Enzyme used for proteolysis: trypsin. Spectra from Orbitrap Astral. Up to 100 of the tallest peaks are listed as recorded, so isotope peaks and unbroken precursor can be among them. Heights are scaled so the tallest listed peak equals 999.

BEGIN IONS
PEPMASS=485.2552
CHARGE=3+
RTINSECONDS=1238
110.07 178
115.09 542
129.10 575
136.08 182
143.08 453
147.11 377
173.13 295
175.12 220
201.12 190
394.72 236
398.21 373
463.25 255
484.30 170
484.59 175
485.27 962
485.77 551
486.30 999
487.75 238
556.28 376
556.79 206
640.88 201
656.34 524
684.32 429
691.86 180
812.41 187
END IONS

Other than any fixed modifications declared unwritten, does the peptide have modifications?
No modification to report.

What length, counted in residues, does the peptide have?
Residues: 14.

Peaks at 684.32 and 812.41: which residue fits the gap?
Spacing 128.09 -> lysine (K), residue mass 128.09.

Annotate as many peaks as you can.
[(129.10, "y1-H2O"), (115.09, "a2"), (656.34, "y12++"), (143.08, "b2"), (684.32, "y6"), (147.11, "y1"), (556.28, "y10++"), (173.13, "int SI-CO"), (463.25, "y8++"), (556.79, "y10++ isotope"), (201.12, "int SI"), (812.41, "y7"), (691.86, "y13++")]

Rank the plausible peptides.
AASIADLKTDSSFK
Probability: 99%
Not ruled out: nothing close

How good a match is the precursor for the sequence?
Calc. m/z 485.2560, error -1.5 ppm.